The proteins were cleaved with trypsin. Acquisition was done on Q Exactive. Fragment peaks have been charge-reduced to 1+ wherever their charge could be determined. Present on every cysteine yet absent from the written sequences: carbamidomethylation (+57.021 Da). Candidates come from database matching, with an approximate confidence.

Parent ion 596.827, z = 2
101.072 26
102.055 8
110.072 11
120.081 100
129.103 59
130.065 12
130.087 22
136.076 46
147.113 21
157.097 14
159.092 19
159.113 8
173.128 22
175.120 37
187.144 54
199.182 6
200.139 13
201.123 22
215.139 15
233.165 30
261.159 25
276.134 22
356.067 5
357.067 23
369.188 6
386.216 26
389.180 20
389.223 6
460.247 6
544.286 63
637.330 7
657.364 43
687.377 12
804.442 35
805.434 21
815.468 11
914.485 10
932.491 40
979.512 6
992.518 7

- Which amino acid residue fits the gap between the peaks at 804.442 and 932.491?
  A difference of 128.049 is observed; it matches glutamine (Q), residue mass 128.059.

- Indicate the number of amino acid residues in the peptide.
  Length: 10 residues.

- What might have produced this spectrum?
  1. IFQFLGTPNR (confidence 99%)

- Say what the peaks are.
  {"101.072": "imm(Q)", "120.081": "imm(F)", "175.120": "y1", "233.165": "a2", "261.159": "b2", "276.134": "internal FQ", "369.188": "y3-NH3", "386.216": "y3", "389.223": "b3", "544.286": "y5", "657.364": "y6", "804.442": "y7", "914.485": "y8-H2O", "932.491": "y8"}

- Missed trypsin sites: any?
  None were missed.

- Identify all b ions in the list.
  b2 and b3.